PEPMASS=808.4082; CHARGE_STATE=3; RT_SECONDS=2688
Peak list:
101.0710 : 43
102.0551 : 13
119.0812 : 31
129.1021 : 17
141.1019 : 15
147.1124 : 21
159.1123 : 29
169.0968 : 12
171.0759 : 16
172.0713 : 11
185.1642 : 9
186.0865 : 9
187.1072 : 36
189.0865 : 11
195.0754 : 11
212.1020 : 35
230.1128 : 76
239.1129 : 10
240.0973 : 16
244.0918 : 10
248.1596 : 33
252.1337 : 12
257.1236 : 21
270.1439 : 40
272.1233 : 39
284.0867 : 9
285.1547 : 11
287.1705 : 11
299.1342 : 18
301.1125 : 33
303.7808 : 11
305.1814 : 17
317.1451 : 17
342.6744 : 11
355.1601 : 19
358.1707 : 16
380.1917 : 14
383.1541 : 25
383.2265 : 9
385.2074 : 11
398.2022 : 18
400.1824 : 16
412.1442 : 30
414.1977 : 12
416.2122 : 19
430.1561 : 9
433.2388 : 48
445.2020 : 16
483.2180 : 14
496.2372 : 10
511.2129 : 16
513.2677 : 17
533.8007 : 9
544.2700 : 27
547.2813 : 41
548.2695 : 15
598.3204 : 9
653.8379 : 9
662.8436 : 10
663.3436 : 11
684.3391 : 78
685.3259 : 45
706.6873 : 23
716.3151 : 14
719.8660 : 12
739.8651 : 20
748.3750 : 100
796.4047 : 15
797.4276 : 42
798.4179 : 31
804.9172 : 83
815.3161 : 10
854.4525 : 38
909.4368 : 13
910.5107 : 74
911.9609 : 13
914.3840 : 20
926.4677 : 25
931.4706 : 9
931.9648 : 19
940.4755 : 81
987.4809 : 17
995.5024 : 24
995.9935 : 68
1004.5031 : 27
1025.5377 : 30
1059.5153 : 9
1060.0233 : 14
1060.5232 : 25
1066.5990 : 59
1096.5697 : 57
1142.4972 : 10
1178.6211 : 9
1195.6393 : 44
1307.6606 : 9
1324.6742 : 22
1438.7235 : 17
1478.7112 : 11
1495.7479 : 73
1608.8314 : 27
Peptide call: VSTQQGDVLGNEVAVQLHN(+0.98)GQTK
Probability correct: 85%
Runners-up: VSTQQGDVLGNEVAVQ(+0.98)LHNGQTK (10%)
Formula: C101H167N31O38 | Error: -2.5 ppm | Intensity explained: 71% | Bond coverage: 18 of 22 | Source protein: Cholinesterase 2-like (LOC116287340, A0A6P8HBK9) | Residues: 27-49 | Observed mass: 2422.203 Da | Order taken from the database: V1-S2, T3-Q4, Q16-L17, G20-Q21
Marked peaks, assuming the first: 748.3750 [y14(2+)] | 804.9172 [y15(2+)] | 940.4755 [y18(2+)] | 230.1128 [internal TQ] | 1495.7479 [y14] | 995.9935 [b19(2+)] | 1096.5697 [y10] | 433.2388 [y4] | 685.3259 [y6] | 1195.6393 [y11] | 101.0710 [immonium Q] | 270.1439 [b3-H2O] | 272.1233 [internal GDV] | 854.4525 [y16(2+)] | 187.1072 [b2] | 212.1020 [internal TQ-H2O] | 248.1596 [y2] | 301.1125 [internal QGD] | 1025.5377 [y9] | 159.1123 [a2] | 1004.5031 [y19(2+)] | 544.2700 [b5] | 1608.8314 [y15] | 926.4677 [y8] | 1060.5232 [y20-NH3(2+) M+1] | 995.5024 [y19-H2O(2+)] | 1324.6742 [y12] | 257.1236 [internal QQ] | 147.1124 [y1] | 739.8651 [y14-NH3(2+)] | 931.9648 [y18-NH3(2+)] | 416.2122 [b4] | 299.1342 [internal STQ-H2O] | 398.2022 [b4-H2O] | 129.1021 [y1-H2O] | 987.4809 [b19-NH3(2+)] | 513.2677 [y9(2+)] | 317.1451 [internal STQ] | 1438.7235 [y13] | 400.1824 [internal QGDV] | 358.1707 [internal TQQ] | 445.2020 [internal STQQ] | 171.0759 [internal ST-H2O] | 796.4047 [y15-NH3(2+)] | 548.2695 [y5] | 716.3151 [b7] | 1060.0233 [y20-NH3(2+)] | 102.0551 [immonium E] | 911.9609 [y17(2+)] | 909.4368 [y8-NH3] | 414.1977 [internal LGNE] | 169.0968 [b2-H2O] | 719.8660 [y13(2+)] | 172.0713 [internal GN] | 189.0865 [internal ST] | 385.2074 [internal GDVL] | 285.1547 [internal LGN] | 1478.7112 [y14-NH3] | 663.3436 [y12(2+) M+1] | 244.0918 [internal NE] | 662.8436 [y12(2+)] | 653.8379 [y12-H2O(2+)] | 931.4706 [y18-H2O(2+)] | 598.3204 [y11(2+)] | 1178.6211 [y11-NH3] | 1307.6606 [y12-NH3] | 186.0865 [internal QG]

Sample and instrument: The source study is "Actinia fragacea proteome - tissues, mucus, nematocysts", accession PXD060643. Organism(s): Actinia fragacea. Sample details: extract: SDT buffer protein extract, trypsin digest. Protein digestion was performed with trypsin. Acquisition details: instrument Q Exactive HF, fragmentation HCD.